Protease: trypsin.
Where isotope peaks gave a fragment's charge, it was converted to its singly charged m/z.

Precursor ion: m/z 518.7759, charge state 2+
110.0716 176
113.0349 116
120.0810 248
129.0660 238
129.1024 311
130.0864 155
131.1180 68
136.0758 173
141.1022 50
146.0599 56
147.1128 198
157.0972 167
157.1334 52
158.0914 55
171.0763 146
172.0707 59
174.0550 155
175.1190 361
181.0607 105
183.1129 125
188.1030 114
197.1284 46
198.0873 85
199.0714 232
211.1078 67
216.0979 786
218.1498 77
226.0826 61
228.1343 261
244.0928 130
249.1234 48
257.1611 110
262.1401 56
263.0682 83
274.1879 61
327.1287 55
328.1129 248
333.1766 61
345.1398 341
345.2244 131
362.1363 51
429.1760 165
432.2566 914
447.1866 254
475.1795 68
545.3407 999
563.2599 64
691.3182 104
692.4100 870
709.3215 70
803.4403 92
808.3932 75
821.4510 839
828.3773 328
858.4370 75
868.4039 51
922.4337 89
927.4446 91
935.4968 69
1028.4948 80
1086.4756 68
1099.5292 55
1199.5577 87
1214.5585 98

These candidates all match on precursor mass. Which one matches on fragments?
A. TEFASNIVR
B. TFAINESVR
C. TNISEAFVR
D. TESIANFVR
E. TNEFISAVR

E

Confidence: near certain, 99%
Peak identities: 545.34 (y5) | 432.26 (y4) | 692.41 (y6) | 821.45 (y7) | 216.10 (b2) | 175.12 (y1) | 345.14 (b3) | 328.11 (b3-17) | 120.08 (Imm-F) | 199.07 (b2-17) | 345.22 (y3) | 244.09 (internal NE) | 188.10 (a2) | 257.16 (y2-17) | 803.44 (y7-18) | 198.09 (b2-18) | 935.50 (y8) | 475.18 (b4-17) | 226.08 (internal NE-18) | 274.19 (y2) | 158.09 (y1-17) | 327.13 (b3-18)